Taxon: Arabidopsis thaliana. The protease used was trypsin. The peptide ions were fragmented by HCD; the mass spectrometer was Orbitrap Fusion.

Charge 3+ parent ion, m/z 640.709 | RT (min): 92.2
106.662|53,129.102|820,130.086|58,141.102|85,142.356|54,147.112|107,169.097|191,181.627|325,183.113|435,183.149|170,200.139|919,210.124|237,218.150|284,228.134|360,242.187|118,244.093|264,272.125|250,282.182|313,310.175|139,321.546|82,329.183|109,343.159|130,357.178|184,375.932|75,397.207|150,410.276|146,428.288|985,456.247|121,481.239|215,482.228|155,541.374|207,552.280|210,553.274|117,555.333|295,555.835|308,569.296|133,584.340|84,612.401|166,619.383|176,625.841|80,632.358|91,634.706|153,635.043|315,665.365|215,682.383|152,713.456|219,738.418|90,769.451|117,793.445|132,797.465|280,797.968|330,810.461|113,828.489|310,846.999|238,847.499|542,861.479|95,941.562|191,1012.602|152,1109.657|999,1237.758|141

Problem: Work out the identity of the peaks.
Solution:
m/z 1109.657: y11
m/z 428.288: y4
m/z 200.139: a2
m/z 129.102: y1-H2O
m/z 228.134: b2
m/z 797.968: y16²⁺ 13C
m/z 635.043: p-NH3³⁺
m/z 282.182: int(PAL)
m/z 828.489: y8
m/z 555.835: y11²⁺ 13C
m/z 555.333: y11²⁺
m/z 218.150: y2
m/z 797.465: y16²⁺
m/z 244.093: int(GDA)
m/z 272.125: int(VGD)
m/z 846.999: y17²⁺
m/z 210.124: b2-H2O
m/z 713.456: y7
m/z 481.239: b5-H2O
m/z 665.365: b7-H2O
m/z 552.280: b6-H2O
m/z 541.374: y5
m/z 941.562: y9
m/z 169.097: int(PA)
m/z 357.178: int(GDAL)
m/z 619.383: y12²⁺
m/z 612.401: y6
m/z 482.228: b5-NH3
m/z 634.706: p-H2O³⁺
m/z 1012.602: y10
m/z 397.207: int(PALD)
m/z 410.276: y4-H2O
m/z 1237.758: y12
m/z 310.175: b3-NH3
m/z 569.296: int(PALDTA)
m/z 343.159: int(VGDA)
m/z 242.187: int(LK)
m/z 147.112: y1
m/z 738.418: b15-NH3²⁺
m/z 141.102: int(PA-CO)
m/z 130.086: y1-NH3

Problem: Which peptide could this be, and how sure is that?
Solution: QVVGDALKPALDTALPIAK (prob. 99%)

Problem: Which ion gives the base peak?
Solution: Assignment for m/z 1109.657: y11, i.e. the last 11 residues (PALDTALPIAK), charge 1+.

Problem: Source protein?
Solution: Calcium sensing receptor, chloroplastic (CAS, Q9FN48), residues 96 to 114; the same sequence is also encoded elsewhere (other genes: 2).

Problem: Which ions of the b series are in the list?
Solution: b2.

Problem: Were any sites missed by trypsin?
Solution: Missed sites: 0.